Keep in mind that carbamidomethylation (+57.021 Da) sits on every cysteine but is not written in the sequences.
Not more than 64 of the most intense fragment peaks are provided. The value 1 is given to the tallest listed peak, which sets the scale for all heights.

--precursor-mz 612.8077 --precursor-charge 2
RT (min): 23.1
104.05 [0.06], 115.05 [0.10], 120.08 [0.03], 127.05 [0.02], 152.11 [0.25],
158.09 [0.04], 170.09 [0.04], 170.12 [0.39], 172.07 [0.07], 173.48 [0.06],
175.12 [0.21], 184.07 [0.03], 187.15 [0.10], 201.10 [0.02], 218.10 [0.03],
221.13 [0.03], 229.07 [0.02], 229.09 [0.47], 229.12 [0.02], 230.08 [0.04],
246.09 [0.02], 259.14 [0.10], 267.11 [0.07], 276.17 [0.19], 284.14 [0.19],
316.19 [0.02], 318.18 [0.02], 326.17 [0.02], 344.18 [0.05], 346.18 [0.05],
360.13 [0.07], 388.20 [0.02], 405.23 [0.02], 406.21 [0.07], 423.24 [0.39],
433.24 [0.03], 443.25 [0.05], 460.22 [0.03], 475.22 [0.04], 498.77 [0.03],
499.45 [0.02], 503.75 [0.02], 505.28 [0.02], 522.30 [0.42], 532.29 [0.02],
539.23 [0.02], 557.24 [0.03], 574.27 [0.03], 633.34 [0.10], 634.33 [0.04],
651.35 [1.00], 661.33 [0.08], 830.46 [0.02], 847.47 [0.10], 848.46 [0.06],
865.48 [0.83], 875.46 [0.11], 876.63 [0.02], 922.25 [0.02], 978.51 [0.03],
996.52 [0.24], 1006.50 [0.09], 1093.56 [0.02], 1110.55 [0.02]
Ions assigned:
175.12	y1 +R
276.17	y2 +T
423.24	y3 +F
522.30	y4 +V
651.35	y5 +E
326.17	y5²⁺
865.48	y6 +K[hydroxyisobutyryl]
433.24	y6²⁺
996.52	y7 +M
498.77	y7²⁺
115.05	b2 +GG
229.09	b3 +N
360.13	b4 +M
475.22	b8²⁺
158.09	y1-NH3
259.14	y2-NH3
405.23	y3-H2O
406.21	y3-NH3
505.28	y4-NH3
633.34	y5-H2O
847.47	y6-H2O
848.46	y6-NH3
978.51	y7-H2O
557.24	b5-NH3
201.10	a3
172.07	int. GN
218.10	int. NM-CO
229.12	int. EV
246.09	int. NM
316.19	int. K[hydroxyisobutyryl]E-CO
318.18	int. MK[hydroxyisobutyryl]-CO
344.18	int. K[hydroxyisobutyryl]E
346.18	int. MK[hydroxyisobutyryl]
443.25	int. K[hydroxyisobutyryl]EV
460.22	int. NMK[hydroxyisobutyryl]
104.05	imm. M
120.08	imm. F
Assignment: GGNMK[hydroxyisobutyryl]EVFTR - 90%
PTMs: hydroxyisobutyrylation on K5
Elemental formula: C52H85N15O17S
Bond coverage: 8 of 9
Protein's organism: Mus musculus

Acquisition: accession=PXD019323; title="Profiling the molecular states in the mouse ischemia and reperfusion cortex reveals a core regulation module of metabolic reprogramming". The specimen is from Mus musculus. Protease for the digest: trypsin. The spectra come from Q Exactive Plus, and fragmentation was by HCD.